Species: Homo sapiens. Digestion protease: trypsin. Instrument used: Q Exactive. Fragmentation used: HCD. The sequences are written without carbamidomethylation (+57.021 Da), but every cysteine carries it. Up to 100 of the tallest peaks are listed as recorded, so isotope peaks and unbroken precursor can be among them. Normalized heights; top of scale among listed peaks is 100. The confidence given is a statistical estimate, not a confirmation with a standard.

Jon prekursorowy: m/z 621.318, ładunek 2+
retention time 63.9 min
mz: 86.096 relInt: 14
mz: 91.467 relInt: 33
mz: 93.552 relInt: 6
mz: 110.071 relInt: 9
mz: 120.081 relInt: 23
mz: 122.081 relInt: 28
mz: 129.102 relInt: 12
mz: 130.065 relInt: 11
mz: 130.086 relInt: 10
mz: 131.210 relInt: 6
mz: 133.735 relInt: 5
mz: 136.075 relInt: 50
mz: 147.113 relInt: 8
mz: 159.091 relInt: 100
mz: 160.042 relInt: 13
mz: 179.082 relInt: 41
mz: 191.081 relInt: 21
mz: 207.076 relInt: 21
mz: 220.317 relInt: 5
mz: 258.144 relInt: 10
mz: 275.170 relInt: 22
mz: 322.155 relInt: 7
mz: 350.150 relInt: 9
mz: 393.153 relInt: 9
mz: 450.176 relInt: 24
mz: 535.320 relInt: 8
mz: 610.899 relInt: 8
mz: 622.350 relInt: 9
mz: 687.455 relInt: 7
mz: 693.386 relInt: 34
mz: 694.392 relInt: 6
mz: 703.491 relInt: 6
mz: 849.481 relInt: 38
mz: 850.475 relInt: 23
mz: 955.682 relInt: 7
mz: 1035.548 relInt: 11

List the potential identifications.
[+43.0058]-YWGVASFLQK (highly likely)

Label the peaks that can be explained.
147.113 y1+ +K, 275.170 y2+ +Q, 535.320 y4+ +FL, 693.386 y6+ +AS, 849.481 y8+ +GV, 1035.548 y9+ +W, 207.076 b1+ +[+43.0058]-Y, 393.153 b2+ +W, 450.176 b3+ +G, 129.102 y1-H2O+, 130.086 y1-NH3+, 258.144 y2-NH3+, 179.082 a1+, 86.096 imm. L/I, 120.081 imm. F, 136.075 imm. Y, 159.091 imm. W, 694.392 y6+ iso1